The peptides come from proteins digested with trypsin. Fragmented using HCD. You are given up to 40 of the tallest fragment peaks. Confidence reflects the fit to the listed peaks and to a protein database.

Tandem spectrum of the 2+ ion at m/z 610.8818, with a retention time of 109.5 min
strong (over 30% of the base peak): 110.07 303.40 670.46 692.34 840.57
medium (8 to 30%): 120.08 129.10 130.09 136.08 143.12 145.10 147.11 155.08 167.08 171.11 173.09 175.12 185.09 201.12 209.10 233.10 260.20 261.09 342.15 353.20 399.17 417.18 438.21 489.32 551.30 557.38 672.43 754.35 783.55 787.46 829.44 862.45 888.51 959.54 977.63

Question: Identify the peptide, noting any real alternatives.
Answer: ATAHGLIGVLIR
Certainty: very high, 99%

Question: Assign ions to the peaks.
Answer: 840.57 (y8); 110.07 (imm H); 670.46 (y6); 557.38 (y5); 175.12 (y1); 489.32 (y9++); 783.55 (y7); 145.10 (a2); 171.11 (internal GL); 977.63 (y9); 173.09 (b2); 551.30 (b6); 143.12 (internal GL-CO); 438.21 (b5); 209.10 (internal AH); 155.08 (b2-H2O)